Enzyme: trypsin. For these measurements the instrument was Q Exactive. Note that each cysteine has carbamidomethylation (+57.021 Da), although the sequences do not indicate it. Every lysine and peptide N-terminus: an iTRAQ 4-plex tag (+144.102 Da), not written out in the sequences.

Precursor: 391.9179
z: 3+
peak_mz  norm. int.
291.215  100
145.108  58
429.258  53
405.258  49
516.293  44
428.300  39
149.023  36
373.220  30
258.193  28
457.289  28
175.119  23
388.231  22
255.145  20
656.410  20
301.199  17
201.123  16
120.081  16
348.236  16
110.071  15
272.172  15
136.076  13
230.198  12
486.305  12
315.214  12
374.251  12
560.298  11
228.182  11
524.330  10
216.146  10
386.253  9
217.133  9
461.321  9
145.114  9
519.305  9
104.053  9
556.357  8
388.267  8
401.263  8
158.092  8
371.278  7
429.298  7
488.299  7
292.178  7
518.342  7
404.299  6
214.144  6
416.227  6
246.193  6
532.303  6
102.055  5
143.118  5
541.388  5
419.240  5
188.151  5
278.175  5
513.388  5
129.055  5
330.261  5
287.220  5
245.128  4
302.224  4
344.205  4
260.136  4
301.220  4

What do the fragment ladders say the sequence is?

Precursor neutral mass is 1172.732 Da (m/z 391.9179, charge state 3+).

The y ions, taken from the C-terminus, build up from water plus a proton (19.018):
y1 291.215: +272.197 = K(+144.10)
y2 405.258: +114.043 = N
y3 518.342: +113.084 = L/I
Delta (MH+ - last y): 655.40 = a gap of unknown composition

Starting from a proton (1.007), the b series reads from the N-terminus:
b1 258.193: +257.186 = L/I with the terminal +144.10
b2 371.278: +113.085 = L/I
b3 428.300: +57.022 = G
b4 541.388: +113.088 = L/I
b5 656.410: +115.022 = D
Step from the last b ion to MH+ less water: 499.32 = a gap of unknown composition

IIGIDINK is the matched peptide, and its calculated mass is 1172.737 Da. The ladders do not distinguish L from I.

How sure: high
Fragment assignments:
tag ion 145.108
a1 230.198
b1 258.193
y1 291.215
b2 371.278
y2-NH3 388.231
y2 405.258
b3 428.300
a4 513.388
y3 518.342
b4 541.388
b5 656.410